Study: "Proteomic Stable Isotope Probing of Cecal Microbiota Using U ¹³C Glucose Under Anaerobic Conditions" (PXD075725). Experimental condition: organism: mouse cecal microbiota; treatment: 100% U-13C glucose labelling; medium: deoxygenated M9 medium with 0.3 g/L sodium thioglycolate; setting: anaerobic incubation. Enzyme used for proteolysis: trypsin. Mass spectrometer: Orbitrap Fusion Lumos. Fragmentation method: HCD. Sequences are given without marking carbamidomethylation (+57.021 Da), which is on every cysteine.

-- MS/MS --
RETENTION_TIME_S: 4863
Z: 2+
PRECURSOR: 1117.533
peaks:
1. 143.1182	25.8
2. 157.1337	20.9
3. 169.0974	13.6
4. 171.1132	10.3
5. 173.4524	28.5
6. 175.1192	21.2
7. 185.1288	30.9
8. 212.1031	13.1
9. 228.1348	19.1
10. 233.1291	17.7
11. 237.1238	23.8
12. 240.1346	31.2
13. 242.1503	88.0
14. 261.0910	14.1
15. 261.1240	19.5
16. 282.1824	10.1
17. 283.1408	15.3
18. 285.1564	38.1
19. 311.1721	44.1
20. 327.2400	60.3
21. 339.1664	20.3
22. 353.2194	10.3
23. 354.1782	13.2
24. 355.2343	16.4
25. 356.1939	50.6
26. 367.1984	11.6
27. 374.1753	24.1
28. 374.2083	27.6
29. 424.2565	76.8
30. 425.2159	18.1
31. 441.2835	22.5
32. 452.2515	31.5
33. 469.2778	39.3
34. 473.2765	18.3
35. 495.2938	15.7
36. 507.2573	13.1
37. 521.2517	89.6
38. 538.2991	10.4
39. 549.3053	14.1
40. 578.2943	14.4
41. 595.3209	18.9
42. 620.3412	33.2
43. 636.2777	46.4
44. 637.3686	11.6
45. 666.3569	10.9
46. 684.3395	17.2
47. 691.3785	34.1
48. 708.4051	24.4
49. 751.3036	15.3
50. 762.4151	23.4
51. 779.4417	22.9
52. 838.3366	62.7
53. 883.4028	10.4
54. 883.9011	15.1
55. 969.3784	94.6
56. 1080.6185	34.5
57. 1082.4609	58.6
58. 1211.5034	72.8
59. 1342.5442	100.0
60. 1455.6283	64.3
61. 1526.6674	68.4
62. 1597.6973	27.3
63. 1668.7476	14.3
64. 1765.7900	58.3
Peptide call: LAGLNPAAALMEIMSDDGSMAR (99%)
Molecular formula: C92H156N26O32S3
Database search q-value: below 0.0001
Precursor neutral mass: 2233.051 Da
Ions assigned: int GL-CO 143.12 | a2 157.13 | int PA 169.10 | int GL 171.11 | y1 175.12 | b2 185.13 | int NP 212.10 | int LN 228.13 | int PAA 240.13 | b3 242.15 | int ME 261.09 | int NPA 283.14 | int GLN 285.16 | int PAAA 311.17 | a4 327.24 | int NPAA 354.18 | b4 355.23 | int AGLN 356.19 | int LME 374.18 | int PAAAL 424.26 | a5 441.28 | b5-NH3 452.25 | b5 469.28 | y5 521.25 | b6-NH3 549.31 | b7-NH3 620.34 | y6 636.28 | b7 637.37 | b8-NH3 691.38 | b8 708.41 | y7 751.30 | b9-NH3 762.42 | b9 779.44 | y8 838.34 | y17++ 883.40 | y17++ isotope 883.90 | y9 969.38 | y10 1082.46 | y11 1211.50 | y12 1342.54 | y13 1455.63 | y14 1526.67 | y15 1597.70 | y16 1668.75 | y17 1765.79